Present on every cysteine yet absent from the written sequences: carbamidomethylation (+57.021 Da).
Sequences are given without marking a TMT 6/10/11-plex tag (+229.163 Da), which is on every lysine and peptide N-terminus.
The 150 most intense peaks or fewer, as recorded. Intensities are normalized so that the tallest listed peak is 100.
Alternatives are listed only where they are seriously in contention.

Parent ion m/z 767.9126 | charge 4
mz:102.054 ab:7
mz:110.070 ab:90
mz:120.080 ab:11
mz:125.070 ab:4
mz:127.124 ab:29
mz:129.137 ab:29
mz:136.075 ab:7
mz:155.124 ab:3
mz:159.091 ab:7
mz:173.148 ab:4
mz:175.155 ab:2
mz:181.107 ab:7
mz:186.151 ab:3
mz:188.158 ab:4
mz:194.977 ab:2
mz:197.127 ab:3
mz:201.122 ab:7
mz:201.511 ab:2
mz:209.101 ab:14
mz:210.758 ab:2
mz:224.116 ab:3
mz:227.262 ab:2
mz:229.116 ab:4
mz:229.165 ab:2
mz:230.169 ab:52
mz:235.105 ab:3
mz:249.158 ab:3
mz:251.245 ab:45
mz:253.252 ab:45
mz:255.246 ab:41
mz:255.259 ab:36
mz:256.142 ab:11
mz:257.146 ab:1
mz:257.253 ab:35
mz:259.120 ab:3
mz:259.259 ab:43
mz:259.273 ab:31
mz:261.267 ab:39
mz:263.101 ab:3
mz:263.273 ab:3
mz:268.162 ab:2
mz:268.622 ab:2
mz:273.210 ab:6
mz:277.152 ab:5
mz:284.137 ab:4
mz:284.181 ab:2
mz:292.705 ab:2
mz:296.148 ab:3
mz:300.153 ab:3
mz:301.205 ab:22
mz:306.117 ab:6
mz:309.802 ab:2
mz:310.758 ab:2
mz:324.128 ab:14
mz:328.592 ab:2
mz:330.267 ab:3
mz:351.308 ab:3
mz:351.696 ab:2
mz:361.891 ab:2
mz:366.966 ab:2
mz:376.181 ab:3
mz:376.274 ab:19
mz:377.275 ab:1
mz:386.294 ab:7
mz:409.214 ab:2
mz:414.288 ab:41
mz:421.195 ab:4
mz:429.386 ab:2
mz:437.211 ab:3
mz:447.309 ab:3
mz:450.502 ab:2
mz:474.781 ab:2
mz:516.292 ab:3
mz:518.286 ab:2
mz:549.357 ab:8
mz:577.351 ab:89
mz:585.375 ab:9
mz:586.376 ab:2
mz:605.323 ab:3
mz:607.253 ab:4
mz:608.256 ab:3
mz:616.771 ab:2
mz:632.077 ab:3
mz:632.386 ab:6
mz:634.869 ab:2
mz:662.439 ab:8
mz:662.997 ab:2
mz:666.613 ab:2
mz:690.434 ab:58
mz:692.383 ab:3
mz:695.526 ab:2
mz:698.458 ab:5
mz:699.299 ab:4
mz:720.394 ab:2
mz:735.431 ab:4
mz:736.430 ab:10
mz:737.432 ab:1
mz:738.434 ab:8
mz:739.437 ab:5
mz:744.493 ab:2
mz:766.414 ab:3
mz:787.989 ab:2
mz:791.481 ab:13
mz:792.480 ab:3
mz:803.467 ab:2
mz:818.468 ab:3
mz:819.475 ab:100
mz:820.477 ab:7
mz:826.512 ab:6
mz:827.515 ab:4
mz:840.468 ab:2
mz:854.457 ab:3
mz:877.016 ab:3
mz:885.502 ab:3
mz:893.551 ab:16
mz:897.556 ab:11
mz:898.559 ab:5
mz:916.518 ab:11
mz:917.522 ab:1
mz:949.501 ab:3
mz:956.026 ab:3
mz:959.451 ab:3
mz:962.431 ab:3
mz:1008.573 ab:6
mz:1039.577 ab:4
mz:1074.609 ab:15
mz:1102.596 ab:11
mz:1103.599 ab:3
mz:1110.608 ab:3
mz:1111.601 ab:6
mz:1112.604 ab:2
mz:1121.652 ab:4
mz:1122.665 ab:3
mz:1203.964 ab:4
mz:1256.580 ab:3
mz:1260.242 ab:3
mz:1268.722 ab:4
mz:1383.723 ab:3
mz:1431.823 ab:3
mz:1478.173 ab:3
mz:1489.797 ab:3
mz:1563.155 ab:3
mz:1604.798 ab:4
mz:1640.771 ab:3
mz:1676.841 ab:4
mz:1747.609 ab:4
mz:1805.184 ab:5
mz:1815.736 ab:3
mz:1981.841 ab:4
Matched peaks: 376.274 -> y1+; 893.551 -> y3+; 1008.573 -> y4+; 1121.652 -> y5+; 1268.722 -> y6+; 634.869 -> y6++; 692.383 -> y7++; 301.205 -> b1+; 414.288 -> b2+; 577.351 -> b3+; 690.434 -> b4+; 819.475 -> b5+; 916.518 -> b6+; 1102.596 -> b7+; 273.210 -> a1+; 386.294 -> a2+; 549.357 -> a3+; 662.439 -> a4+; 791.481 -> a5+; 1074.609 -> a7+; 181.107 -> int. HA-CO; 201.122 -> int. DI-CO; 209.101 -> int. HA; 229.116 -> int. DI; 235.105 -> int. FD-CO; 249.158 -> int. IY-CO; 256.142 -> int. PW-CO; 263.101 -> int. FD; 277.152 -> int. IY; 284.137 -> int. PW; 300.153 -> int. ADI; 324.128 -> int. HAD; 376.181 -> int. DIF; 421.195 -> int. PWH; 437.211 -> int. HADI; 607.253 -> int. PWHAD; 102.054 -> Imm-E; 110.070 -> Imm-H; 120.080 -> Imm-F; 136.075 -> Imm-Y; 159.091 -> Imm-W; 230.169 -> cleaved tag; 127.124 -> tag reporter; 129.137 -> tag reporter; 257.146 -> int. PW-CO M+1; 377.275 -> y1+ M+1; 608.256 -> int. PWHAD M+1; 792.480 -> a5+ M+1; 820.477 -> b5+ M+1; 917.522 -> b6+ M+1; 1103.599 -> b7+ M+1; 1122.665 -> y5+ M+1
Possible sequences:
1) AIYLEPWHADIFDFLDCKK: very high, 99%
Calculated monoisotopic mass: 3067.6450 Da; Precursor error: -7.7 ppm; Bonds covered: 13 of 18; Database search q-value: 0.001; From protein: Ribonucleoside-diphosphate reductase (MGAL_10B034610, A0A8B6FCN8); Position in protein: 294-312; Neutral mass: 3067.621 Da; Termini: one end was not made by the enzyme; Stretches of unproven order: H8-F12, C17-K18

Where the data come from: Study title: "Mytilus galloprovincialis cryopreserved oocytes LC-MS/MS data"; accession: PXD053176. The sample is from Mytilus galloprovincialis. The sample: material: oocytes; multiplexed conditions: seawater control, DMSO 1.5 M, ethylene glycol 1.5 M, each cryoprotectant with flash freezing or monitored slow freezing; fraction: 7. Digestion of the proteins employed trypsin. MS instrument: LTQ Orbitrap Elite.